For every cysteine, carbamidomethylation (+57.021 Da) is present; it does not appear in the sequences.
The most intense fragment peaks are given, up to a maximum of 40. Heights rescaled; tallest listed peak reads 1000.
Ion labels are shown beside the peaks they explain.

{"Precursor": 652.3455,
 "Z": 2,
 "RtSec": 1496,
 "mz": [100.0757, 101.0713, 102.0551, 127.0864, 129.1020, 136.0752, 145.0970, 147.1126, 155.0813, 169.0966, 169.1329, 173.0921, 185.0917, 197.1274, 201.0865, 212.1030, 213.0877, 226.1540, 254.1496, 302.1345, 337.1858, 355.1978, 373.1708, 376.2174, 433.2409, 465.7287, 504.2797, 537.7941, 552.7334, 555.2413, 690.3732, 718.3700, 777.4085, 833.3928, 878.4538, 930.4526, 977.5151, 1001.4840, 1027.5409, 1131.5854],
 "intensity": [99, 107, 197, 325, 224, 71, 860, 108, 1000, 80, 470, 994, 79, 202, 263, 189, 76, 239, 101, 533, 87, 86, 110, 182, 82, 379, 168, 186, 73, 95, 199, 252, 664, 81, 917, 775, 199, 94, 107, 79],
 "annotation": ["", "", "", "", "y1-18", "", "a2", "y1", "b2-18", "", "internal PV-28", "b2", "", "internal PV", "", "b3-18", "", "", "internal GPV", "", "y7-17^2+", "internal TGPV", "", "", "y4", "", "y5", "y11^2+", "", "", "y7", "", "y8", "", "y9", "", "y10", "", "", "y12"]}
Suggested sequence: ATGPVTSSVANTAK (high)
Chemical formula: C54H94N16O21 | Share of listed intensity explained: 62% | Bonds covered: 9 of 13 | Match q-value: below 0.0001
Probable second peptide in the scan: TAEAPDGGLDSAAK, charge 2, m/z 651.81; its peaks: b3 = 302.1345, b4 = 373.1708, y4 = 376.2174, y8 = 718.3700, y9 = 833.3928, y10 = 930.4526, y11 = 1001.4840

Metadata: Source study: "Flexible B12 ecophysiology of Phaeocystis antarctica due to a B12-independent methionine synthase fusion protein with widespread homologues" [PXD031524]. Sample origin: Phaeocystis antarctica. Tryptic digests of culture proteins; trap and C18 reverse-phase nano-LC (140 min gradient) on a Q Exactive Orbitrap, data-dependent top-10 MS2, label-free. Digest: trypsin. Data were collected on Q Exactive.